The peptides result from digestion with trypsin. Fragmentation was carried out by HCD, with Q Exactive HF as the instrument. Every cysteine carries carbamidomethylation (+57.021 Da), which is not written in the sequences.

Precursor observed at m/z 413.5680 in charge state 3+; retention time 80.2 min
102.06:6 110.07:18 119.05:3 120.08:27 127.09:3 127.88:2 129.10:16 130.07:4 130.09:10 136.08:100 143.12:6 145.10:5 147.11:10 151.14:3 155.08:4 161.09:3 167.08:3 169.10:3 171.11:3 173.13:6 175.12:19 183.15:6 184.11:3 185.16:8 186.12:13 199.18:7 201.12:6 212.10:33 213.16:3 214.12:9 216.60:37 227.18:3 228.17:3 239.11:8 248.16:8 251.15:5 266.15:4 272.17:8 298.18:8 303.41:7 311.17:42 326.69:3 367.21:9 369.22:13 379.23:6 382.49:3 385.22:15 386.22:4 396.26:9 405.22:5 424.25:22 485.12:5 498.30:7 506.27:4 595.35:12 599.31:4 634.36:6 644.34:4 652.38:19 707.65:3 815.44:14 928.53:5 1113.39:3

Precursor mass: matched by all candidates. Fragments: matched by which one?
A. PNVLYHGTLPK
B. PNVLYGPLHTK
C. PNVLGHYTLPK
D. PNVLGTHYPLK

Answer: B
Compare the matched b and y ions: 8 for A, 14 for B, 6 for C and 6 for D.

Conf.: 0.99
Explained peaks: imm H = 110.07 | internal-GP-CO = 127.09 | y1-H2O = 129.10 | y1-NH3 = 130.09 | imm Y = 136.08 | y1 = 147.11 | internal-GP = 155.08 | a2 = 184.11 | internal-VL-CO = 185.16 | internal-NV-CO = 186.12 | b2 = 212.10 | internal-VL = 213.16 | internal-NV = 214.12 | internal-HT = 239.11 | y2 = 248.16 | internal-LH = 251.15 | y5^2 = 298.18 | b3 = 311.17 | y6^2 = 326.69 | y3-H2O = 367.21 | y3 = 385.22 | a4 = 396.26 | internal-GPLH = 405.22 | b4 = 424.25 | y4 = 498.30 | y5 = 595.35 | y6-H2O = 634.36 | b6 = 644.34 | y6 = 652.38 | y7 = 815.44 | y8 = 928.53